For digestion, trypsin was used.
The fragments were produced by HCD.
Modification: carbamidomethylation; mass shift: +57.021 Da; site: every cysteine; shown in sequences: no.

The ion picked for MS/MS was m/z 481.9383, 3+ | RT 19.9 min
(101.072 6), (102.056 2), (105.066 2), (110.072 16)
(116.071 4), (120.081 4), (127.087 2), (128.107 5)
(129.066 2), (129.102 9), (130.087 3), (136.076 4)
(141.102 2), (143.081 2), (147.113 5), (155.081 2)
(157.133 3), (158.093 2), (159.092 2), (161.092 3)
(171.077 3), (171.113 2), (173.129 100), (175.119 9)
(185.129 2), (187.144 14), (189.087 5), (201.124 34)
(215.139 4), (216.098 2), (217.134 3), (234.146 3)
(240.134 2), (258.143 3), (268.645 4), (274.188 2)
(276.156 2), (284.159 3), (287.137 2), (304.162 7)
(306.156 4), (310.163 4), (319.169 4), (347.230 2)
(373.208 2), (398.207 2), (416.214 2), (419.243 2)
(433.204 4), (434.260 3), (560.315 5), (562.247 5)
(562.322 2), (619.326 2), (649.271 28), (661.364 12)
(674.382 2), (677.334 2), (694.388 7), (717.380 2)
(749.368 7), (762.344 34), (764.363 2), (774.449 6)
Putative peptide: PTSLHTIPAHIEK
Confidence: more likely than not
Peak labels: imm E = 102.056 | imm H = 110.072 | y1-H2O = 129.102 | y1-NH3 = 130.087 | y1 = 147.113 | a2 = 171.113 | a3 = 258.143 | b5++ = 268.645 | y2 = 276.156 | b6-H2O++ = 310.163 | b6++ = 319.169 | b6-H2O = 619.326 | y6 = 694.388